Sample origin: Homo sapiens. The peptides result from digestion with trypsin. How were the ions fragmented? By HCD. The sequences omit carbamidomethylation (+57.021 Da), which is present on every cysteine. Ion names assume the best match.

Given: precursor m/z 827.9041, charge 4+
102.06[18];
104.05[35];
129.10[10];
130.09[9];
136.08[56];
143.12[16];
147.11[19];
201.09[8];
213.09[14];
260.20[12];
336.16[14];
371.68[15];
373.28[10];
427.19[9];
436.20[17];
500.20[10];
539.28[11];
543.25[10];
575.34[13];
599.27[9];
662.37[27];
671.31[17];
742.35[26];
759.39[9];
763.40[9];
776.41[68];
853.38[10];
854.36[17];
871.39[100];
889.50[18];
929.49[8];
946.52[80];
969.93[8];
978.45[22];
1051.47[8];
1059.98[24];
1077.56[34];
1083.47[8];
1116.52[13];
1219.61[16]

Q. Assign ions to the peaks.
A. 147.11 -> y(1); 260.20 -> y(2); 373.28 -> y(3); 575.34 -> y(5); 662.37 -> y(6); 776.41 -> y(7); 889.50 -> y(8); 946.52 -> y(9); 1077.56 -> y(10); 539.28 -> y(10)^2; 763.40 -> y(14)^2; 1219.61 -> y(23)^2; 543.25 -> b(4); 671.31 -> b(5); 336.16 -> b(5)^2; 742.35 -> b(6); 371.68 -> b(6)^2; 871.39 -> b(7); 436.20 -> b(7)^2; 1083.47 -> b(9); 978.45 -> b(18)^2; 1059.98 -> b(19)^2; 1116.52 -> b(20)^2; 129.10 -> y(1)-H2O; 130.09 -> y(1)-NH3; 759.39 -> y(7)-NH3; 929.49 -> y(9)-NH3; 853.38 -> b(7)-H2O; 854.36 -> b(7)-NH3; 427.19 -> b(7)-H2O^2; 969.93 -> b(18)-NH3^2; 1051.47 -> b(19)-NH3^2; 201.09 -> int(AE); 213.09 -> int(PD); 500.20 -> int(PDGTE); 599.27 -> int(PDGTEV); 102.06 -> imm. E; 104.05 -> imm. M; 136.08 -> imm. Y

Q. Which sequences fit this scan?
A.
* QREEQAEPDGTEVADKTAYLMGLNSSDLLK, probability 99%